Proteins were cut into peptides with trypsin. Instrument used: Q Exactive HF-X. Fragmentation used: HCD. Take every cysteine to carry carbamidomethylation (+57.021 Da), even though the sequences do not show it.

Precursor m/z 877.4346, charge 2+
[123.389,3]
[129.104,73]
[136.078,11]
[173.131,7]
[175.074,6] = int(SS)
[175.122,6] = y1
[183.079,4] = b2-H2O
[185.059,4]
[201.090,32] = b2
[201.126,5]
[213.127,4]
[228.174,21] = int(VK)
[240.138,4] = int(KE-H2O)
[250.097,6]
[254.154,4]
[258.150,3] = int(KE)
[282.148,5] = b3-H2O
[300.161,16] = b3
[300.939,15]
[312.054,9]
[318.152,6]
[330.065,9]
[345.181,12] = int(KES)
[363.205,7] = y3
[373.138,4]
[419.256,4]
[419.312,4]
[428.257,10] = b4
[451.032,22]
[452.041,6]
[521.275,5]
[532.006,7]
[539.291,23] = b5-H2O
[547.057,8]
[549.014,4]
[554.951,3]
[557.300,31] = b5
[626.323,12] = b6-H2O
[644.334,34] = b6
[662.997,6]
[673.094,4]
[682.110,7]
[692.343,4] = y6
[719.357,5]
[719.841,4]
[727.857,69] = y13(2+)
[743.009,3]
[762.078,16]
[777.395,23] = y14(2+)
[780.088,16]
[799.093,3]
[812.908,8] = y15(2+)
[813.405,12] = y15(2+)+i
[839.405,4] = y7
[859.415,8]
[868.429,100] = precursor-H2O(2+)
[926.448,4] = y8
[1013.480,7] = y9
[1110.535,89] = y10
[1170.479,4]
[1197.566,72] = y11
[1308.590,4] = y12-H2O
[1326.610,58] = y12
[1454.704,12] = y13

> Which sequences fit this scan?
* EAVKESPSSFNSQTSR: very strong, 99%

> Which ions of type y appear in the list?
y1, y3, y6, y7, y8, y9, y10, y11, y12, y13, y14 and y15.

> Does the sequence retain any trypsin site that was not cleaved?
Missed cleavage count: 1; located after K4.